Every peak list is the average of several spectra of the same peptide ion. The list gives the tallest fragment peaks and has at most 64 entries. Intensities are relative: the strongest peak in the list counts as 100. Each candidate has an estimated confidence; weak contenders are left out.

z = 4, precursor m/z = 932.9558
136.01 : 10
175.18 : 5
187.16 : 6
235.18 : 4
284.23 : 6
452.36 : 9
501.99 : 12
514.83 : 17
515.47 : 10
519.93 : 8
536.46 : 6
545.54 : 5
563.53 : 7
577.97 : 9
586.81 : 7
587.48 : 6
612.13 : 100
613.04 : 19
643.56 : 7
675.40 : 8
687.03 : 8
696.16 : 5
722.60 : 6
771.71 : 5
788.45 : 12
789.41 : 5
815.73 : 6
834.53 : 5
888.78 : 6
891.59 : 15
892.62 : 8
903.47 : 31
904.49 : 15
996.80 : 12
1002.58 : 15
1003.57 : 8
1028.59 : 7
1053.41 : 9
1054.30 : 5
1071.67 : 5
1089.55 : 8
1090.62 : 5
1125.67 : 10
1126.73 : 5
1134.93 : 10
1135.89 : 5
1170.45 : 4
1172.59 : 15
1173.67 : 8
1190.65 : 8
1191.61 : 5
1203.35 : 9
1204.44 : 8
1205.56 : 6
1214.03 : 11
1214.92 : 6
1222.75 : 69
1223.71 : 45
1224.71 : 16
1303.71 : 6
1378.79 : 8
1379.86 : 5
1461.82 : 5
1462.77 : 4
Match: RATEC(+57.02)GIDVSTISAYIESFSYGVPPHGGFGVGLER
Match confidence: 99%
Modifications: carbamidomethylation on C5
Molecular formula: C165H250N44O53S
Monoisotopic mass: 3727.7941 Da
Matched intensity: 77%
Peak identities: 175.18 (y1), 834.53 (y8), 891.59 (y9), 1028.59 (y10), 514.83 (y10²⁺), 1125.67 (y11), 563.53 (y11²⁺), 1222.75 (y12), 612.13 (y12²⁺), 1378.79 (y14), 771.71 (y15²⁺), 888.78 (y17²⁺), 996.80 (y19²⁺), 1053.41 (y20²⁺), 1134.93 (y21²⁺), 1170.45 (y22²⁺), 1214.03 (y23²⁺), 675.40 (b6), 788.45 (b7), 903.47 (b8), 452.36 (b8²⁺), 1002.58 (b9), 501.99 (b9²⁺), 1089.55 (b10), 545.54 (b10²⁺), 1190.65 (b11), 1303.71 (b12), 1461.82 (b14), 1071.67 (b10-H2O), 1172.59 (b11-H2O), 687.03 (b13-H2O²⁺), 136.01 (imm(Y)), 789.41 (b7 M+1), 892.62 (y9 M+1), 904.49 (b8 M+1), 1003.57 (b9 M+1), 1090.62 (b10 M+1), 1126.73 (y11 M+1), 1191.61 (b11 M+1), 1223.71 (y12 M+1), 1379.86 (y14 M+1), 1462.77 (b14 M+1)

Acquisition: Organism(s): Zea mays. Method used for fragmentation: HCD. The fragment scans are low resolution (about ±0.5 m/z).